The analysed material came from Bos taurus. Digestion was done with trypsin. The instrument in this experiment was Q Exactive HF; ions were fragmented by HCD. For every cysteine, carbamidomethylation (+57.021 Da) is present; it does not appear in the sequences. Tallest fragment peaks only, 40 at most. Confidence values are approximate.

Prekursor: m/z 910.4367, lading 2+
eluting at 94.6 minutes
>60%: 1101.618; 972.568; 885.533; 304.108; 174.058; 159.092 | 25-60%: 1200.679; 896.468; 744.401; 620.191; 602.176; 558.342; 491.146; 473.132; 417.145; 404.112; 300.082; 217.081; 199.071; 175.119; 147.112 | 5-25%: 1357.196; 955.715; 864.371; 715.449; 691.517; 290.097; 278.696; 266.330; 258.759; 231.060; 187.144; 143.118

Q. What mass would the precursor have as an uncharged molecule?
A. From (m/z − 1.00728) × 2 we get 1818.859 Da.

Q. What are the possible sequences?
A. [Acetyl]-MDDSEVESPASILASVK
Posterior probability: 99%

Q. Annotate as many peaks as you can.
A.
y1 147.112
b1 174.058
int SE-H2O 199.071
int SE 217.081
int DD 231.060
b3 404.112
b4-H2O 473.132
b4 491.146
b5-H2O 602.176
b5 620.191
y9 885.533
y10 972.568
y11 1101.618
y12 1200.679

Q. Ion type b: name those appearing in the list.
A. b1, b3, b4 and b5.

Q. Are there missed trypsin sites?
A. No, none.

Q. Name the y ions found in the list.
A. y1, y9, y10, y11 and y12.